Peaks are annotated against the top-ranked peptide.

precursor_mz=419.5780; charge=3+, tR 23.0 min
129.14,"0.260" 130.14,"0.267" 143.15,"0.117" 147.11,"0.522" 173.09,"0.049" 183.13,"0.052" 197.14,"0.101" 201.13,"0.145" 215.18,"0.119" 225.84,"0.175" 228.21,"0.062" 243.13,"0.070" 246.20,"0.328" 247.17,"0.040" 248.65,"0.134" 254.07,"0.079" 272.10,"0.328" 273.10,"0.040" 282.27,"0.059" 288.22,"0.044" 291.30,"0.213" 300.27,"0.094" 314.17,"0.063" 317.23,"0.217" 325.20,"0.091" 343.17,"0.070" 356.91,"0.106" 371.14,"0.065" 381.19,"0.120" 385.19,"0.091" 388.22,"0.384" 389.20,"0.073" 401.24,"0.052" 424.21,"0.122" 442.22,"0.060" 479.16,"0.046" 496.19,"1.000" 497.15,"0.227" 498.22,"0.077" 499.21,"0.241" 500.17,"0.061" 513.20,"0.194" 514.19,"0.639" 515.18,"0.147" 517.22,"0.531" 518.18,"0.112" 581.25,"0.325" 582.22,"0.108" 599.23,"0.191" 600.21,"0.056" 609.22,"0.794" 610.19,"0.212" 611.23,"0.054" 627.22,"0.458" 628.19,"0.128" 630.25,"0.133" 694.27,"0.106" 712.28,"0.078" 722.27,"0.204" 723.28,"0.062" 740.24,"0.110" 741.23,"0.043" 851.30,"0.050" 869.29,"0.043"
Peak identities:
  147.11 y1 +K
  246.20 y2 +V
  317.23 y3 +A
  388.22 y4 +A
  517.22 y5 +E
  630.25 y6 +L
  243.13 b2 +EI
  514.19 b4 +RD
  627.22 b5 +I
  314.17 b5(2+)
  740.24 b6 +L
  869.29 b7 +E
  129.14 y1-18
  228.21 y2-18
  381.19 b3-18
  496.19 b4-18
  215.18 a2
  389.20 y4 M+1
  515.18 b4 M+1
  518.18 y5 M+1
  628.19 b5 M+1
  741.23 b6 M+1
Putative IDs:
* EIRDILEAAVK (prob. 99%)
Theoretical neutral mass: 1255.7136 Da
Mass error: -1.1 ppm
Bond coverage: 8 of 10
Species: Drosophila melanogaster
Residues the ladder does not order: E1-I2, R3-D4

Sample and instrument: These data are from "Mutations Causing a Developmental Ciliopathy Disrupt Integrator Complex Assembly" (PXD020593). The study's record names Drosophila melanogaster and Homo sapiens. The sample: strain: S2. The enzyme used for digestion was trypsin. Mass spectrometer: Orbitrap Fusion. Fragments were measured at unit resolution, so match them within 0.5 m/z.